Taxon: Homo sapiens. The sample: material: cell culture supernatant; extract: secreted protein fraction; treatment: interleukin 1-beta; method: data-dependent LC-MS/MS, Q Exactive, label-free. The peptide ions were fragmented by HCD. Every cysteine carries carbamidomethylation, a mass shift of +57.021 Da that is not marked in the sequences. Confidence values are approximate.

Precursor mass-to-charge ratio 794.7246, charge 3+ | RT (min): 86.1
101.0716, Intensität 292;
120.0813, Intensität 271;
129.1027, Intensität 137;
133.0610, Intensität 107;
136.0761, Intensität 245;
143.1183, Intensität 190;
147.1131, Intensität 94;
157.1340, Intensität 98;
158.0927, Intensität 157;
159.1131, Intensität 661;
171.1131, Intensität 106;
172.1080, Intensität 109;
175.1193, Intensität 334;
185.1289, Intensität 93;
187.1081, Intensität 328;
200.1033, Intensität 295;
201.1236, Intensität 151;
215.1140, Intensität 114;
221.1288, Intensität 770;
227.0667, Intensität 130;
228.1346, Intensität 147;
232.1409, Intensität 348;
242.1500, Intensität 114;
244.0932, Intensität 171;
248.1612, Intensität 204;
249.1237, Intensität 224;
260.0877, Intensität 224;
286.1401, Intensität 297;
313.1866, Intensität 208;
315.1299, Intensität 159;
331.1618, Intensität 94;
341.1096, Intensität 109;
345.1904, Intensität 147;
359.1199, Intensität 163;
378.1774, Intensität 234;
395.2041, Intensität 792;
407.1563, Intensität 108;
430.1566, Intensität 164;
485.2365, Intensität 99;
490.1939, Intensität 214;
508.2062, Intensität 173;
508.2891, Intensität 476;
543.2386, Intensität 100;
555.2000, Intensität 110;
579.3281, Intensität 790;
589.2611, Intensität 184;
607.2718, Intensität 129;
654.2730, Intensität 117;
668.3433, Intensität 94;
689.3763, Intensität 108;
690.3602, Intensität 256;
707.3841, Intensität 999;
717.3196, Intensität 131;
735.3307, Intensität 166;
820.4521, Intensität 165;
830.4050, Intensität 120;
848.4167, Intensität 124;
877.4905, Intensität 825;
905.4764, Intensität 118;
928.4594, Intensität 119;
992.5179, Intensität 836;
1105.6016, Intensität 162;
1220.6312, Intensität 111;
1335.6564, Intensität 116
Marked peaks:
- 175.12: y1 +R
- 232.14: y2 +G
- 395.20: y3 +Y
- 508.29: y4 +I
- 579.33: y5 +A
- 707.38: y6 +Q
- 877.49: y8 +GI
- 992.52: y9 +D
- 1105.60: y10 +I
- 1220.63: y11 +D
- 1335.66: y12 +D
- 249.12: b2 +TF
- 508.21: b5 +SGD
- 607.27: b6 +V
- 735.33: b7 +Q
- 848.42: b8 +L
- 158.09: y1-NH3
- 215.11: y2-NH3
- 378.18: y3-NH3
- 690.36: y6-NH3
- 490.19: b5-H2O
- 589.26: b6-H2O
- 717.32: b7-H2O
- 830.41: b8-H2O
- 221.13: a2
- 143.12: int. GI-CO
- 157.13: int. LA-CO
- 171.11: int. GI
- 172.11: int. AQ-CO
- 185.13: int. LA
- 200.10: int. AQ
- 228.13: int. VQ
- 242.15: int. QL
- 244.09: int. QD
- 260.09: int. SGD
- 286.14: int. IDG
- 313.19: int. QLA
- 315.13: int. AQD
- 359.12: int. QDD
- 407.16: int. FSGD
- 430.16: int. AQDD
- 101.07: immonium Q
- 120.08: immonium F
- 136.08: immonium Y
Proposed sequence: TFSGDVQLAQDDIDGIQAIYGR - 99%
Modifications: none
Theoretical neutral mass: 2381.1499 Da
Precursor error: +0.9 ppm
Cleavages seen: 16 of 21
From protein: Interstitial collagenase (MMP1, P03956)
Protein positions: 241-262
Species: Homo sapiens